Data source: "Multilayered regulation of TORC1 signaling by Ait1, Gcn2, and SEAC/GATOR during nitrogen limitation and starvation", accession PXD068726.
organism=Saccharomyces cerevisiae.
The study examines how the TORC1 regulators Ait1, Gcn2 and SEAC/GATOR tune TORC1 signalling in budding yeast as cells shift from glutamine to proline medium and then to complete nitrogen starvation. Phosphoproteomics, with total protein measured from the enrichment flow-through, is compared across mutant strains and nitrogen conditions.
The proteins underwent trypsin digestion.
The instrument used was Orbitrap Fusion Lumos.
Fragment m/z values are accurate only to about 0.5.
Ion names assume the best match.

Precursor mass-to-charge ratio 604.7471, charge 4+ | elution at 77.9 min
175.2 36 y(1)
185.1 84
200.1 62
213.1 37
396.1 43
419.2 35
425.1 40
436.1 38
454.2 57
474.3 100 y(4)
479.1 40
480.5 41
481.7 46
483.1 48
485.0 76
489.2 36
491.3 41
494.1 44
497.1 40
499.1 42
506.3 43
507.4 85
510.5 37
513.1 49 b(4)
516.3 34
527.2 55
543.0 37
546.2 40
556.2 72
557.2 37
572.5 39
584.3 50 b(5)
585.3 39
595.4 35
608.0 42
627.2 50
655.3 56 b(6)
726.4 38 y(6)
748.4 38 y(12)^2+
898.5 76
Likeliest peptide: NRELAAVS(+79.97)S(+79.97)DEDNEDHDIAR (confidence 99%)
Modifications: phosphorylation on S8 and phosphorylation on S9
Theoretical neutral mass: 2414.9377 Da
Error: +8.9 ppm
Matched intensity: 19%
Bonds covered: 7 of 19
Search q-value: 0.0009
Taxon: Saccharomyces cerevisiae
Stretches of unproven order: N1-L4, V7-S8, S9-E14, D15-H16, D17-A19